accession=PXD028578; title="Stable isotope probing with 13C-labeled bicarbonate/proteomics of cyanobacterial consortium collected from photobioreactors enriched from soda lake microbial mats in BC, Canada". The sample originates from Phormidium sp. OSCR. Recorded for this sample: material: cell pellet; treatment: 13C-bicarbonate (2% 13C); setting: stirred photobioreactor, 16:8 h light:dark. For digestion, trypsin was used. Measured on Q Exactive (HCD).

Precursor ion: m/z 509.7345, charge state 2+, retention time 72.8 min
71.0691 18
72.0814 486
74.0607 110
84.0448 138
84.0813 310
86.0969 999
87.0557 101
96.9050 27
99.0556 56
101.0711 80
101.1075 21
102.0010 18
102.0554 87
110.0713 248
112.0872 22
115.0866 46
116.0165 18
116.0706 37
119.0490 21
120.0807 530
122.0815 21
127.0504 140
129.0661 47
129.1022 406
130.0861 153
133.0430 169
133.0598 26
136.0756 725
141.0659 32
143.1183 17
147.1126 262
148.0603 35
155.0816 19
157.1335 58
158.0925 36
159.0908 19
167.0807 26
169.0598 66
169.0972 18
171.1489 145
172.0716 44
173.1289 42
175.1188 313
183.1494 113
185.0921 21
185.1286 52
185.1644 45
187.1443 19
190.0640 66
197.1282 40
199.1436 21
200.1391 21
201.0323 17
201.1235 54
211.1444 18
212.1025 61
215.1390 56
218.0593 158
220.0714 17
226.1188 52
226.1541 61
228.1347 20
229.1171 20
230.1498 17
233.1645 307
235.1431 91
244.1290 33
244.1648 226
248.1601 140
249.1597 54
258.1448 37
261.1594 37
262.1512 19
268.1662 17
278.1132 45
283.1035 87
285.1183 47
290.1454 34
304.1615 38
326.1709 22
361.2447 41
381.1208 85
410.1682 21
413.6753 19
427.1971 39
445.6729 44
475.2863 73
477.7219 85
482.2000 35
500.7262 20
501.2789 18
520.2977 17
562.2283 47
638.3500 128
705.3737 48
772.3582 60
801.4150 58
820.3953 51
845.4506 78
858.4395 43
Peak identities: 147.1126: y1, 248.1601: y2, 361.2447: y3, 475.2863: y4, 638.3500: y5, 801.4150: y6, 858.4395: y7, 218.0593: b2, 381.1208: b3, 129.1022: y1-18, 130.0861: y1-17, 230.1498: y2-18, 133.0430: a1, 190.0640: a2, 500.7262: precursor-18^2, 74.0607: immonium T, 84.0813: immonium K-17, 86.0969: immonium L/I, 87.0557: immonium N, 101.1075: immonium K, 136.0756: immonium Y
First choice: C(cam)GYYNITK
Confidence in the match: 99%
Chemical formula: C45H67N11O14S; Intensity explained: 44%; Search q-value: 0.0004; Measured neutral mass: 1017.454 Da; Residues the ladder does not order: none